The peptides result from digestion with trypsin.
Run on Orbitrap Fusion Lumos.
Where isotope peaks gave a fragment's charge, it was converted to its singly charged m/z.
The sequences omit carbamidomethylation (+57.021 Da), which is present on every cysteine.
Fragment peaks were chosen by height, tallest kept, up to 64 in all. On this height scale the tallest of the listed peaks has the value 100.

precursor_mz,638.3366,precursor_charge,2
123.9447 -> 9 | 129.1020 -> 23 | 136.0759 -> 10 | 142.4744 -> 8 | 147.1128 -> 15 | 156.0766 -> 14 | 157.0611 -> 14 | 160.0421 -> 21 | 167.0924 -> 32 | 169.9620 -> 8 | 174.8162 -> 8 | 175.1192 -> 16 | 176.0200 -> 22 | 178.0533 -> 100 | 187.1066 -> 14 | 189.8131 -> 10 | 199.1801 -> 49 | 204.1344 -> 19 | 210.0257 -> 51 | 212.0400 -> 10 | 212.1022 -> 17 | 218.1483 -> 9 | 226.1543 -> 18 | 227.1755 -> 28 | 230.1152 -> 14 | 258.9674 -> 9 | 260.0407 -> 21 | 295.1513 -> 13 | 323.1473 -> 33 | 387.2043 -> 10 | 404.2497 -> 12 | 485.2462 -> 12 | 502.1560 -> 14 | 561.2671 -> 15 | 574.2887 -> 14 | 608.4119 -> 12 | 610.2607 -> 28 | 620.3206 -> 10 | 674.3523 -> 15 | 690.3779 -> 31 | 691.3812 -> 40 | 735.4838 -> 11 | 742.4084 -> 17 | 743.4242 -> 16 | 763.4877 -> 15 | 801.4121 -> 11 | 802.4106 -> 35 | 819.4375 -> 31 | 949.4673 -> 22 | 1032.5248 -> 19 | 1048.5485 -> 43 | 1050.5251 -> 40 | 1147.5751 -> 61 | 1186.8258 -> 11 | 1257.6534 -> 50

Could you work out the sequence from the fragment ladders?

The precursor m/z of 638.3366 at charge 2+ translates to a neutral mass of 1274.659 Da.

y series | from C-terminus | start H2O + H+ (19.018):
y1 175.1192: +156.1014 = R
y3 387.2043: +212.0851 = a mass that would fit D + P
y5 561.2671: +174.0628 = tentatively S + S
y6 674.3523: +113.0852 = L/I
y7 802.4106: +128.0583 = Q
y8 949.4673: +147.0567 = F
y9 1050.5251: +101.0578 = T
y10 1147.5751: +97.0500 = P
Last y ion to MH+: 128.09 = K

These steps get as far as KPTFQL[174.0628 Da][212.0851 Da]R, leaving the gaps open. Read L as L or I.

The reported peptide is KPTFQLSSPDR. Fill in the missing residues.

SS weighs 174.064, for the gap of 174.0628.
PD weighs 212.080, for the gap of 212.0851.
The whole peptide comes to 1274.662 Da, against 1274.659 measured.

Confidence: 99%
Marked peaks:
y1	175.1192
b2	226.1543
y3	387.2043
b9-NH3++	485.2462
y5	561.2671
y10++	574.2887
y6	674.3523
y7	802.4106
y8	949.4673
y9-H2O	1032.5248
y9	1050.5251
y10	1147.5751